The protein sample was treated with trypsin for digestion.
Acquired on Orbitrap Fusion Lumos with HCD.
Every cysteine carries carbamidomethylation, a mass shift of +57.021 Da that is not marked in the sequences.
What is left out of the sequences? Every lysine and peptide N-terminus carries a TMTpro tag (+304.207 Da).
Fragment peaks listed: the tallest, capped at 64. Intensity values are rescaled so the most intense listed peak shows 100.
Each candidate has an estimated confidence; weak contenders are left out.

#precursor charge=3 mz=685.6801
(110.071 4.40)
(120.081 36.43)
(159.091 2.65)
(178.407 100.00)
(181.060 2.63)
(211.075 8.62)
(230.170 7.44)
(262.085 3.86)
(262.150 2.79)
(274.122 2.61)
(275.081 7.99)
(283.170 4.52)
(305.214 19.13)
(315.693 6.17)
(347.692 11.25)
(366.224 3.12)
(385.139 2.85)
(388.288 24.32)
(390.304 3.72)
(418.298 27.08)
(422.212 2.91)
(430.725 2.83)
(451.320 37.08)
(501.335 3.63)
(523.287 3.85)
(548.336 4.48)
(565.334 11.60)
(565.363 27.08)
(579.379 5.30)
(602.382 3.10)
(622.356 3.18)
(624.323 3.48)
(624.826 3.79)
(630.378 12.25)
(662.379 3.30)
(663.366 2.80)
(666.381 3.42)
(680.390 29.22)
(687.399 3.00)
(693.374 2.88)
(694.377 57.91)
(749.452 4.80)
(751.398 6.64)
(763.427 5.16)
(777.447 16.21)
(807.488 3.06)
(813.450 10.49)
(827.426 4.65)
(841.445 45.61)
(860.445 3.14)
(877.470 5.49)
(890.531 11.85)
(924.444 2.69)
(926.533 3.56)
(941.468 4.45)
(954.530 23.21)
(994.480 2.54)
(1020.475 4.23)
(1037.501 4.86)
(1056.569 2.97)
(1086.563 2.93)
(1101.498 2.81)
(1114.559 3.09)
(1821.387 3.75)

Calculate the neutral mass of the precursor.
With 1.00728 as the proton mass, (m/z − 1.00728) × 3 = 2054.018 Da.

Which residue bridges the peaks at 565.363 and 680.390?
The spacing comes out at 115.027. That corresponds to aspartate (D), residue mass 115.027.

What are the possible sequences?
LM[Oxidation]EFLCNM[Oxidation]DNK
Assignment confidence: 99%

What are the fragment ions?
ion	m/z
immonium F	120.081
internal NM[Oxidation]	262.085
internal LC	274.122
internal CN	275.081
tag ion	305.214
a1	390.304
b1	418.298
y1	451.320
b2-CH4SO	501.335
y2-NH3	548.336
b2	565.334
y2	565.363
b3-CH4SO	630.378
y3-H2O	662.379
y3-NH3	663.366
a3	666.381
y3	680.390
b3	694.377
y4-CH4SO	763.427
b4-CH4SO	777.447
a4	813.450
y4	827.426
b4	841.445
y5-CH4SO	877.470
b5-CH4SO	890.531
y5-NH3	924.444
a5	926.533
y5	941.468
b5	954.530
y6-CH4SO	1037.501
a6	1086.563
y6	1101.498
b6	1114.559

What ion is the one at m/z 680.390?
The annotation at m/z 680.390 is y3, which stands for the last 3 residues (DNK), charge 1+.

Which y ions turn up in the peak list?
y1, y2, y3, y4, y5 and y6.